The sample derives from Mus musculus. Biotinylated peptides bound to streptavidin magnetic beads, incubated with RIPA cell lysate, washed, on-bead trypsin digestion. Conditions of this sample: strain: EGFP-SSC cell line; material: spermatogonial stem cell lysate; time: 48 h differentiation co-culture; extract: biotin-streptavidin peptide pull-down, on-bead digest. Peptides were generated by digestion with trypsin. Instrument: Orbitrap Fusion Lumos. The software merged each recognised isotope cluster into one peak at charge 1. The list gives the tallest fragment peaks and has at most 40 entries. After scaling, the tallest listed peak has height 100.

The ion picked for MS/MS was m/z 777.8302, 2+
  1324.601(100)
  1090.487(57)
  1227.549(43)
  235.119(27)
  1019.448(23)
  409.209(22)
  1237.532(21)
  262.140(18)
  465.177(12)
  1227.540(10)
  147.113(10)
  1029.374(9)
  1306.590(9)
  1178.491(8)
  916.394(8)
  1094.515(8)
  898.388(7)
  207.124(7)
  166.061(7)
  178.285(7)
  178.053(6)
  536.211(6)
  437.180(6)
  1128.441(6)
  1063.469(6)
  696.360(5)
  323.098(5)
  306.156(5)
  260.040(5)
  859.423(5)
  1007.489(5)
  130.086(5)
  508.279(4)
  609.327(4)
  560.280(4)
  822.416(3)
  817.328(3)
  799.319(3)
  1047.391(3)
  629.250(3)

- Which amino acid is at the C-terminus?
  Lysine (K)

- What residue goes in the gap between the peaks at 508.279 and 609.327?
  With a residue mass of 101.048, threonine (T) matches the gap of 101.048.

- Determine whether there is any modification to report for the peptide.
  Yes. Mods: carbamidomethylation on C6.

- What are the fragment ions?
  y(1)-NH3: 130.086
y(1): 147.113
int. PH-CO: 207.124
int. PH: 235.119
y(2): 262.140
int. PHA: 306.156
y(3): 409.209
a(4): 437.180
b(4): 465.177
y(4): 508.279
b(5): 536.211
y(5): 609.327
int. PHAC(cam)Y: 629.250
y(6): 696.360
y(7): 859.423
y(8): 1019.448
b(9)-H2O: 1029.374
b(9): 1047.391
y(9): 1090.487
b(10)-H2O: 1128.441
y(10): 1227.549
y(11)-H2O: 1306.590
y(11): 1324.601

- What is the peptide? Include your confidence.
  DDPHAC(cam)YSTVFDK
Conf.: very high, 99%

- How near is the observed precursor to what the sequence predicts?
  Error +0.1 ppm vs. calculated m/z 777.8301.